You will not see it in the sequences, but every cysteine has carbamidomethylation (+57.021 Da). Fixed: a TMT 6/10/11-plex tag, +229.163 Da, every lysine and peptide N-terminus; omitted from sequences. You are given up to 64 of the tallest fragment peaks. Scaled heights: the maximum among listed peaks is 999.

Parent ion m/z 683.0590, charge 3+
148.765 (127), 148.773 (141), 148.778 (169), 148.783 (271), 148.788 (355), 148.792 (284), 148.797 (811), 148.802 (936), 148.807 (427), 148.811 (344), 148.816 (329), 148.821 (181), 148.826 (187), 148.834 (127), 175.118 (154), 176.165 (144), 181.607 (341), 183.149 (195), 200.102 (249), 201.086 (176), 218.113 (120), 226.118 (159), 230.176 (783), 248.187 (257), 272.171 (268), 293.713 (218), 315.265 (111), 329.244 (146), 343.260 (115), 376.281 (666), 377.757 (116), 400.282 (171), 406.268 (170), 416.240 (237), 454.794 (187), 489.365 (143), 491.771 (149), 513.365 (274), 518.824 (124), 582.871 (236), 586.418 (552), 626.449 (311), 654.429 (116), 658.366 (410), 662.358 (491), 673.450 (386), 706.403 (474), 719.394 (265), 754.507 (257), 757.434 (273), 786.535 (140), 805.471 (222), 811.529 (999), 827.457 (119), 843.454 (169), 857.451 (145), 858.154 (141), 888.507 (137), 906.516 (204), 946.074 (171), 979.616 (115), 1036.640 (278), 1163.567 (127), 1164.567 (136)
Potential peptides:
  ADIEVSTCGVISPLK, 99%
Chemical formula: C84[13C]8H157N19[15N]2O28S; Calculated mass: 2046.1437 Da; Intensity explained: 18%; Bond coverage: 8 of 14; Protein match: S-adenosylmethionine decarboxylase proenzyme (speD, P0A7F7); Protein positions: 133-147; Taxon: Escherichia coli; Order not fixed by the main ion series: A1-D2, I3-E4, S6-V10
Annotated peaks:
148.765 127 ?
148.773 141 ?
148.778 169 ?
148.783 271 ?
148.788 355 ?
148.792 284 ?
148.797 811 ?
148.802 936 ?
148.807 427 ?
148.811 344 ?
148.816 329 ?
148.821 181 ?
148.826 187 ?
148.834 127 ?
175.118 154 ?
176.165 144 ?
181.607 341 ?
183.149 195 ?
200.102 249 ?
201.086 176 ?
218.113 120 ?
226.118 159 ?
230.176 783 ?
248.187 257 ?
272.171 268 ?
293.713 218 y3²⁺
315.265 111 ?
329.244 146 ?
343.260 115 ?
376.281 666 y1
377.757 116 ?
400.282 171 ?
406.268 170 ?
416.240 237 b2
454.794 187 ?
489.365 143 y2
491.771 149 ?
513.365 274 ?
518.824 124 ?
582.871 236 ?
586.418 552 y3
626.449 311 ?
654.429 116 ?
658.366 410 b4
662.358 491 ?
673.450 386 y4
706.403 474 ?
719.394 265 ?
754.507 257 ?
757.434 273 b5
786.535 140 y5
805.471 222 ?
811.529 999 ?
827.457 119 ?
843.454 169 ?
857.451 145 ?
858.154 141 ?
888.507 137 ?
906.516 204 ?
946.074 171 ?
979.616 115 ?
1036.640 278 ?
1163.567 127 ?
1164.567 136 ?

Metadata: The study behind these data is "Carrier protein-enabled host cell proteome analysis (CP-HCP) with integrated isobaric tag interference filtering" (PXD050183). Sample from Escherichia coli. Proteins were subjected to digestion with trypsin. How were the spectra acquired? On Orbitrap Fusion, using HCD.